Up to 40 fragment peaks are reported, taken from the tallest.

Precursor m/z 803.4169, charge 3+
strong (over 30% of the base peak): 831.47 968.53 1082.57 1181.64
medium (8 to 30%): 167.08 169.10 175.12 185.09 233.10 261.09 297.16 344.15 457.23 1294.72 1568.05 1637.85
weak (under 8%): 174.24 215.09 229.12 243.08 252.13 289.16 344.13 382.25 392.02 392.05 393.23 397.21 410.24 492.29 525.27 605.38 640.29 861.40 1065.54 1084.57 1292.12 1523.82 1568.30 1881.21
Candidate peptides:
1. EMTPAQIDDILVNHPEIVFAR (99%)
Calculated mass: 2407.2206 Da
Precursor mass error: +3.4 ppm
Backbone bonds with an ion: 11 of 20
Protein match: Sodium/potassium-transporting ATPase subunit alpha (G4VGA5)
Position in protein: 665-685
Residues whose order the peaks leave open: E1-M2, T3-I7, D8-I10, P15-E16, F19-A20
Assignments:
y7 831.47
y9 1082.57
y8 968.53
y10 1181.64
internal PAQ 297.16
y11 1294.72
a2 233.10
internal PA 169.10
y14 1637.85
b2 261.09
internal IDD 344.15
internal IDDI 457.23
y1 175.12
y9-NH3 1065.54
y4 492.29
y3 393.23
y5 605.38
internal PAQI 410.24
b2-H2O 243.08
internal PAQIDD 640.29
internal ID 229.12
internal PAQID 525.27
b3-H2O 344.13

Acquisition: Source organism: Schistosoma mansoni. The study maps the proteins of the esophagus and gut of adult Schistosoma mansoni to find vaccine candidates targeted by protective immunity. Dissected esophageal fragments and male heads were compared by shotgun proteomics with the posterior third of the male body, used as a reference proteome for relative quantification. Sample details: material: esophageal fragment; time: adult, 45 days after mouse infection. Proteins were subjected to digestion with trypsin.